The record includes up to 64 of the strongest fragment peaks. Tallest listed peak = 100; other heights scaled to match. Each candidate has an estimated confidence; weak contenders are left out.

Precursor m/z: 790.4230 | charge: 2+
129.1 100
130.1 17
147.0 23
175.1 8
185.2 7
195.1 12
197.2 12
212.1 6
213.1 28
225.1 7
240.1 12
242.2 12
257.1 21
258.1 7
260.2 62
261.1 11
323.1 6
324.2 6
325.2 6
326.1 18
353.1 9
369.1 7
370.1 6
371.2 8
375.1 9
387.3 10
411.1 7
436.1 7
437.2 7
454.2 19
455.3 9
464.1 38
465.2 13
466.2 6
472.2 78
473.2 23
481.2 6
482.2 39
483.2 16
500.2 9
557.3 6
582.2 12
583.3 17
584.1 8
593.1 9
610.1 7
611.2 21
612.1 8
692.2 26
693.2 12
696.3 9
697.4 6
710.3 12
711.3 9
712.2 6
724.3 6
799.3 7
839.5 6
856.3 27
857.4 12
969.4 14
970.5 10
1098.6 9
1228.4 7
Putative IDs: {"(-nh3)-QLKEELGAQQPDLK": 0.99}
Chemical formula: C69H114N18O24
Calculated mass: 1578.8253 Da
Precursor error: +3.9 ppm
Intensity explained: 63%
Protein match: Sepiapterin reductase (Spr, Q64105)
Residues: 50-63
Residues the ladder does not order: Q1-L2, A8-Q10
Fragment annotation:
129.1 100 y1-H2O
130.1 17 ?
147.0 23 y1
175.1 8 ?
185.2 7 ?
195.1 12 ?
197.2 12 a2
212.1 6 ?
213.1 28 ?
225.1 7 b2
240.1 12 ?
242.2 12 y2-H2O
257.1 21 ?
258.1 7 ?
260.2 62 y2
261.1 11 ?
323.1 6 ?
324.2 6 ?
325.2 6 ?
326.1 18 ?
353.1 9 b3
369.1 7 ?
370.1 6 ?
371.2 8 ?
375.1 9 y3
387.3 10 ?
411.1 7 ?
436.1 7 ?
437.2 7 ?
454.2 19 a4 or y4-H2O
455.3 9 ?
464.1 38 b4-H2O
465.2 13 ?
466.2 6 ?
472.2 78 y4
473.2 23 y4 13C
481.2 6 ?
482.2 39 b4
483.2 16 b4 13C
500.2 9 ?
557.3 6 ?
582.2 12 ?
583.3 17 a5 or y5-NH3
584.1 8 ?
593.1 9 b5-H2O
610.1 7 ?
611.2 21 b5
612.1 8 b5 13C
692.2 26 ?
693.2 12 ?
696.3 9 a6
697.4 6 ?
710.3 12 y6-H2O
711.3 9 ?
712.2 6 ?
724.3 6 b6
799.3 7 y7
839.5 6 y8-NH3
856.3 27 y8
857.4 12 y8 13C
969.4 14 y9
970.5 10 y9 13C
1098.6 9 y10
1228.4 7 ?

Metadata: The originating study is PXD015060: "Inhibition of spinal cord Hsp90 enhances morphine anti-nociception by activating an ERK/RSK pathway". The sample comes from Mus musculus. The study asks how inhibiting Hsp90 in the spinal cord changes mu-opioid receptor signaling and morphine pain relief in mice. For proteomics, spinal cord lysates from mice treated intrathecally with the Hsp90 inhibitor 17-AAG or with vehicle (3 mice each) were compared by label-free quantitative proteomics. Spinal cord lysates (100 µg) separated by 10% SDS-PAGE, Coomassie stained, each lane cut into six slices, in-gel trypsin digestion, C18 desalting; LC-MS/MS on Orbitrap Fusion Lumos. Recorded for this sample: material: spinal cord lysate; extract: SDS-PAGE gel slice, in-gel trypsin digest. The instrument used was Orbitrap Fusion Lumos. Fragments were measured at unit resolution, so match them within 0.5 m/z.